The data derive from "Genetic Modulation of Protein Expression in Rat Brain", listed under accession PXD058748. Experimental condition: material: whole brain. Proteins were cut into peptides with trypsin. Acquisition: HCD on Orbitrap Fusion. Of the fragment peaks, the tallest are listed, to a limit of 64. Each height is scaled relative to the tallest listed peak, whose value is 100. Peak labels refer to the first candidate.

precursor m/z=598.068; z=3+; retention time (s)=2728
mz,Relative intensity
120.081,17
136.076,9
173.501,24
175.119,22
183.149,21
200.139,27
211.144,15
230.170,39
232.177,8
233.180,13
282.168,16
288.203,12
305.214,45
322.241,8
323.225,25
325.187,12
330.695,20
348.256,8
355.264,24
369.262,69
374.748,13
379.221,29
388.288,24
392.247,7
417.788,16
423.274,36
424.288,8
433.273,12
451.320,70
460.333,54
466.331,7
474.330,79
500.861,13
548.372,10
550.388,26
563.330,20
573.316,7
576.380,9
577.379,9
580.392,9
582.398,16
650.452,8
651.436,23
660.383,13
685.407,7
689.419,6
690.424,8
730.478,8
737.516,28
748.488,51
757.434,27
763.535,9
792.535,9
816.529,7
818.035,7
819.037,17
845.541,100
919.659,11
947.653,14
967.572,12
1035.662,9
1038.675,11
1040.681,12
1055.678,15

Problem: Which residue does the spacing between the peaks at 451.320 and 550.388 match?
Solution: For a gap of 99.068, the match is valine (V), with residue mass 99.068.

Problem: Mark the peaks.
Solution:
mz,ion
451.32,y1
550.39,y2
651.44,y3
748.49,y4
374.75,y4^2+
845.54,y5
423.27,y5^2+
1055.68,y7
737.52,b1
369.26,b1^2+
417.79,b2^2+
947.65,b3
474.33,b3^2+
730.48,y4-18
919.66,a3
183.15,internal PL-28
211.14,internal PL
305.21,intact tag

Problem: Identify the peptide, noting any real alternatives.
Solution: (tmtpro)-K(tmtpro)PLPPTVK(tmtpro)
Confidence in the match: 99%
Other contenders: none found

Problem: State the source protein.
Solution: RNA binding motif protein 6 (Rbm6, A0A8I6A326), residues 878 to 885.